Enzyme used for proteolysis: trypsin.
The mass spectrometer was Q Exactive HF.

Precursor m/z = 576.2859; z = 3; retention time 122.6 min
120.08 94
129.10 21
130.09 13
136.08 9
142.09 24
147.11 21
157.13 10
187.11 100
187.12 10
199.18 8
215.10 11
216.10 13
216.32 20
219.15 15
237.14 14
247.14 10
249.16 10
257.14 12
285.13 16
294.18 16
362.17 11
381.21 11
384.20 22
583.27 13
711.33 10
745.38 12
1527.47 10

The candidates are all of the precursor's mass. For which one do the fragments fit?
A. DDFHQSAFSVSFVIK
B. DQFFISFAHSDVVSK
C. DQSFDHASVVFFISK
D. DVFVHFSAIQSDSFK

Answer: D
A count of matched b and y ions gives 1 for A, 1 for B, 1 for C and 8 for D.

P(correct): 99%
Assignments: 120.08 (imm. F), 129.10 (y1-H2O), 130.09 (y1-NH3), 147.11 (y1), 187.11 (a2), 215.10 (b2), 216.10 (int. QS), 219.15 (int. VF-CO), 237.14 (int. VH), 247.14 (int. VF), 257.14 (int. HF-CO), 285.13 (int. HF), 294.18 (y2), 362.17 (b3), 381.21 (y3), 384.20 (int. FVH), 583.27 (y5), 711.33 (y6), 745.38 (b6)